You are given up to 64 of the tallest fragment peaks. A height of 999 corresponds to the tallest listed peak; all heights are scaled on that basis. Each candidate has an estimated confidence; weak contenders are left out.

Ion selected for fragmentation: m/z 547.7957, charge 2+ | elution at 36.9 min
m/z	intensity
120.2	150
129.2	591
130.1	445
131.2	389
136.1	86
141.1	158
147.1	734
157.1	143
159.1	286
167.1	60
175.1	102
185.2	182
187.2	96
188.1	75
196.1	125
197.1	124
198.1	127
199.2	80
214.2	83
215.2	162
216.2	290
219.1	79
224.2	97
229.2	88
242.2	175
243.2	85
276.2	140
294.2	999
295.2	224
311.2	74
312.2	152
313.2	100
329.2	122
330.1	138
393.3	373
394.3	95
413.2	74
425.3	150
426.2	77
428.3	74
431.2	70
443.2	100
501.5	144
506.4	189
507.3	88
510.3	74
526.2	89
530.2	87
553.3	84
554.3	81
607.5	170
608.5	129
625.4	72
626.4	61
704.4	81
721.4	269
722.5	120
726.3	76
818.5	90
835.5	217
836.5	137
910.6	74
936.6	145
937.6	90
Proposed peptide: GTTNNTLVFK, probability 0.99
Formula: C48H79N13O16
Monoisotopic mass: 1093.5768 Da
Matched intensity: 49%
Annotated peaks:
120.2	150	Imm-F
129.2	591	y1-H2O+
130.1	445	n/a
131.2	389	n/a
136.1	86	n/a
141.1	158	b2-H2O+
147.1	734	y1+
157.1	143	n/a
159.1	286	b2+
167.1	60	n/a
175.1	102	n/a
185.2	182	n/a
187.2	96	n/a
188.1	75	n/a
196.1	125	n/a
197.1	124	n/a
198.1	127	n/a
199.2	80	n/a
214.2	83	n/a
215.2	162	n/a
216.2	290	n/a
219.1	79	n/a
224.2	97	n/a
229.2	88	n/a
242.2	175	b3-H2O+
243.2	85	n/a
276.2	140	y2-H2O+
294.2	999	y2+
295.2	224	n/a
311.2	74	n/a
312.2	152	n/a
313.2	100	n/a
329.2	122	n/a
330.1	138	n/a
393.3	373	y3+
394.3	95	y3+ iso1
413.2	74	n/a
425.3	150	n/a
426.2	77	n/a
428.3	74	n/a
431.2	70	n/a
443.2	100	n/a
501.5	144	n/a
506.4	189	y4+
507.3	88	n/a
510.3	74	y9-H2O++
526.2	89	n/a
530.2	87	n/a
553.3	84	n/a
554.3	81	n/a
607.5	170	y5+
608.5	129	n/a
625.4	72	n/a
626.4	61	n/a
704.4	81	n/a
721.4	269	y6+
722.5	120	y6+ iso1
726.3	76	n/a
818.5	90	y7-NH3+
835.5	217	y7+
836.5	137	y7+ iso1
910.6	74	n/a
936.6	145	y8+
937.6	90	y8+ iso1

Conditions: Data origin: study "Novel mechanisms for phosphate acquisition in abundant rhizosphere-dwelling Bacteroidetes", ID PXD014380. The sample was sourced from Flavobacterium sp. 316. The enzyme used for digestion was trypsin. Analysis was carried out on Orbitrap Fusion ETD. Fragment m/z values are accurate only to about 0.5.